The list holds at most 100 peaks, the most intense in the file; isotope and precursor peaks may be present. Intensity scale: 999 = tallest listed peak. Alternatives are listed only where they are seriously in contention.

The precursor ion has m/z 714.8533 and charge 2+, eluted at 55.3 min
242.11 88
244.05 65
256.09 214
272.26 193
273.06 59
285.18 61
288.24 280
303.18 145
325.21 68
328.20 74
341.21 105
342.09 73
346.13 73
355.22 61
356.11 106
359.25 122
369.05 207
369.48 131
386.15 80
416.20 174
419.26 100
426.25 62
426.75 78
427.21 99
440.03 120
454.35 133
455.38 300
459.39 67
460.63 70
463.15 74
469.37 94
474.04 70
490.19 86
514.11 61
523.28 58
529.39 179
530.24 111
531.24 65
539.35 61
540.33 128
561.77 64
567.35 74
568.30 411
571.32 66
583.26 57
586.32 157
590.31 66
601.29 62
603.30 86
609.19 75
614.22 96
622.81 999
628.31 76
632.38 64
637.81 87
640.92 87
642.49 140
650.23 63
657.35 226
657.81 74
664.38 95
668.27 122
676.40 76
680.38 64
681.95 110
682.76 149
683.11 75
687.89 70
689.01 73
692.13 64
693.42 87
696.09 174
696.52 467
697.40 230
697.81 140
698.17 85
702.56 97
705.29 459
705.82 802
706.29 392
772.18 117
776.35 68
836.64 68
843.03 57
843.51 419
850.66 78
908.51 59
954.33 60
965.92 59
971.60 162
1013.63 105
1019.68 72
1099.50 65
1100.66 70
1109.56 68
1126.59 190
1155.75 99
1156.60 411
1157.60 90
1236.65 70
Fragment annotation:
ion	m/z
y_2 +QR	303.18
y_3 +L	416.20
y_4 +L	529.39
y_5 +Q	657.35
y_7 +GE	843.51
y_8 +Q	971.60
y_9 +E	1100.66
b_6	586.32
b_10	1013.63
b_11 +L	1126.59
y_2-H2O	285.18
b_6-H2O	568.30
b_11-NH3	1109.56
b_12-H2O	1236.65
precursor-H2O++	705.82
Call: AGEAEQGEQLLQR
Confidence: 0.99
Other candidates: none in contention
Theoretical neutral mass: 1427.7005 Da
Explained intensity: 24%
Bonds covered: 7 of 12
Taxon: Prymnesium parvum
Observed mass: 1427.692 Da

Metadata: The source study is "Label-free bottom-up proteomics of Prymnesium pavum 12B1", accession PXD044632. The specimen is from Prymnesium parvum. Sample conditions: strain: 12B1; material: lyophilized cell pellet; extract: tryptic peptides (urea/SDS lysate). Proteins were proteolysed with trypsin. How were the spectra acquired? On Orbitrap Fusion, using CID. Fragment masses are of low resolution, good to about 0.5 m/z.